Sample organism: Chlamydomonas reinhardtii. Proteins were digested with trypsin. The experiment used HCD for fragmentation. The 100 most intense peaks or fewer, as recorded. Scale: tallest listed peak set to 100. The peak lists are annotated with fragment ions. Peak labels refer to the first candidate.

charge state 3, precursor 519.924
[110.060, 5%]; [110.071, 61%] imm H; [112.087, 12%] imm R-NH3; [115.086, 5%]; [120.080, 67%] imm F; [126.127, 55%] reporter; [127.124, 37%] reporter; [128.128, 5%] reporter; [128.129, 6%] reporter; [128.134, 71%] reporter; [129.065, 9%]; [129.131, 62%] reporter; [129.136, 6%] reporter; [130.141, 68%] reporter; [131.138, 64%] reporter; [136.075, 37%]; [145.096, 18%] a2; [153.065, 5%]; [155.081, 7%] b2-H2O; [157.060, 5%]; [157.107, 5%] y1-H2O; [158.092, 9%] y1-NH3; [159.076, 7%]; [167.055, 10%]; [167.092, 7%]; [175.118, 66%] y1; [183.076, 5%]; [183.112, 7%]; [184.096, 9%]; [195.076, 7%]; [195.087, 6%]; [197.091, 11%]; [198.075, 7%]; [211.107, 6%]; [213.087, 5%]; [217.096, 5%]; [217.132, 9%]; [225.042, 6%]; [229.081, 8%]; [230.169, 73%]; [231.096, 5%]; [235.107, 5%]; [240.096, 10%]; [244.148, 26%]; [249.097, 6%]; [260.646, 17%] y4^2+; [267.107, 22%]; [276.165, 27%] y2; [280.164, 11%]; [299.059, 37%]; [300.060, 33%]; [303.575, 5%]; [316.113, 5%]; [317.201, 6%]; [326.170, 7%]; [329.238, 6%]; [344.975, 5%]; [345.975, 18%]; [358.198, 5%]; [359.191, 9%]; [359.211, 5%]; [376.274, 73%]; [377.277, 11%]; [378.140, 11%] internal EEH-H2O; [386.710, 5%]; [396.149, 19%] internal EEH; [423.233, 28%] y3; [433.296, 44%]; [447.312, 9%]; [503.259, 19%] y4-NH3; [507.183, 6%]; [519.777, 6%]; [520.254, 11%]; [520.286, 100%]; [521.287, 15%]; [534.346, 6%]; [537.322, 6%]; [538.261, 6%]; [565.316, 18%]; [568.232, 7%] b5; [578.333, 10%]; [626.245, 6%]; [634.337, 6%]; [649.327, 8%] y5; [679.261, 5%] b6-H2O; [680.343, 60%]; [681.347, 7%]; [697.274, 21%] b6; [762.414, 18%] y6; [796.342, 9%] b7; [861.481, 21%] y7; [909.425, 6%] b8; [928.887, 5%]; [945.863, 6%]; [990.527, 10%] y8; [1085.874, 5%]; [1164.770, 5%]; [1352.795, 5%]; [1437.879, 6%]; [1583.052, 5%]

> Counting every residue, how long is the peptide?
It has 13 residues.

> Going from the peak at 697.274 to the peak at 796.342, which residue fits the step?
The match is valine (V): gap 99.068, residue mass 99.068.

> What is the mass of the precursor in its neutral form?
1556.750 Da. Working: subtract the proton mass 1.00728 from the m/z, then multiply by 3.

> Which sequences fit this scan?
1. ATEEHEVLEPFTR - 99%

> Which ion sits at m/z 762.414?
That peak, m/z 762.414, is y6: the last 6 residues (LEPFTR), charge 1+.

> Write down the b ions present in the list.
b5, b6, b7 and b8.

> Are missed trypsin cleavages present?
The peptide contains none.